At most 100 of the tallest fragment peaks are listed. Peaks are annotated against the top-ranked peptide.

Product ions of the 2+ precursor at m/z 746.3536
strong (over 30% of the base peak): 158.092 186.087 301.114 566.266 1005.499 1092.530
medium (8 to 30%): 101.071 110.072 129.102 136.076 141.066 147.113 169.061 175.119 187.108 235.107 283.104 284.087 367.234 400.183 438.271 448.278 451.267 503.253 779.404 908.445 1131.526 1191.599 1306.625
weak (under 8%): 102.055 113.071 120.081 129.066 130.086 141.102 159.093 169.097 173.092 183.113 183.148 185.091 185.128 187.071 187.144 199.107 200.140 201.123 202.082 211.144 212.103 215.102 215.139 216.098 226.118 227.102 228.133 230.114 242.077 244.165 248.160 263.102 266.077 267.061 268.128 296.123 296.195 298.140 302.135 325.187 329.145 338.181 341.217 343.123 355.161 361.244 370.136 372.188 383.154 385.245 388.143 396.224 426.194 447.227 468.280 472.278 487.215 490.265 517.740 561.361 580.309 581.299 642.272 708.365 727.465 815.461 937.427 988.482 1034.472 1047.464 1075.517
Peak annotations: 101.071 -> imm(Q); 102.055 -> imm(E); 136.076 -> imm(Y); 158.092 -> a(2); 169.061 -> b(2)-NH3; 169.097 -> int VS-H2O; 175.119 -> y(1); 185.091 -> int SP; 186.087 -> b(2); 187.071 -> int AD; 187.108 -> int VS; 199.107 -> int PE-CO; 215.102 -> int DV; 227.102 -> int PE; 283.104 -> b(3)-H2O; 284.087 -> b(3)-NH3; 298.140 -> int PEA; 301.114 -> b(3); 302.135 -> int DVS; 329.145 -> int EAQ; 338.181 -> y(2); 372.188 -> a(4); 383.154 -> b(4)-NH3; 400.183 -> b(4); 426.194 -> int PEAQ; 451.267 -> y(3); 487.215 -> b(5); 503.253 -> y(8)^2+; 580.309 -> y(4); 708.365 -> y(5); 779.404 -> y(6); 908.445 -> y(7); 1005.499 -> y(8); 1092.530 -> y(9); 1191.599 -> y(10); 1306.625 -> y(11)
Possible sequences: {"NADVSPEAQELYR": "probable, 90%"}
Mods: none
Elemental formula: C63H98N18O24
Share of listed intensity explained: 63%
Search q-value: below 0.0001
Protein match: LSM12 homolog A (Lsm12a, Q9VYR0)
Protein positions: 112-124
Taxon: Drosophila melanogaster
Order not shown by the fragments: N1-A2

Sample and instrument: The sample was sourced from Drosophila melanogaster. The proteins had been digested by trypsin. Fragment spectra were generated by HCD and measured on Q Exactive.